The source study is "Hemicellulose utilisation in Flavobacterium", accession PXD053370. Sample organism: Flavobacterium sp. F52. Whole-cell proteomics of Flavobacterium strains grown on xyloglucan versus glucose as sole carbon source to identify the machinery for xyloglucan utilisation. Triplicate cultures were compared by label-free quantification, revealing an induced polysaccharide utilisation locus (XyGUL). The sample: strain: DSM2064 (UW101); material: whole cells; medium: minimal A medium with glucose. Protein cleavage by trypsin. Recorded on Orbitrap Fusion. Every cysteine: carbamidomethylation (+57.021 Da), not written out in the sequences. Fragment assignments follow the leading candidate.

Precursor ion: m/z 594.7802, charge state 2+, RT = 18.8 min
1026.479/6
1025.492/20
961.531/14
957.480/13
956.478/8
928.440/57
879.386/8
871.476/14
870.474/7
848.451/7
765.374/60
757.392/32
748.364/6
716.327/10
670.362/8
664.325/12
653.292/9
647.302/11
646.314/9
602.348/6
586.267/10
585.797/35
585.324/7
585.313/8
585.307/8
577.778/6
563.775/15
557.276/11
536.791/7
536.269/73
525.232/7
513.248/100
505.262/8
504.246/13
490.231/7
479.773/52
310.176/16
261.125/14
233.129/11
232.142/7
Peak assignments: 310.176 y2; 536.269 y4; 664.325 y5; 765.374 y6; 928.440 y7; 1025.492 y8; 513.248 y8^2; 261.125 b2; 525.232 b4; 653.292 b5; 879.386 b7; 646.314 y5-H2O; 647.302 y5-NH3; 504.246 y8-H2O^2; 233.129 a2; 586.267 precursor-NH3^2; 490.231 internal PYTQ; 716.327 internal PYTQPE
Match: YPYTQPEYK, confident
PTMs: none
Molecular formula: C57H77N11O17
Matched intensity: 61%
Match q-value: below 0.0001
Neutral mass: 1187.546 Da
Residues whose order the peaks leave open: P6-E7, Y8-K9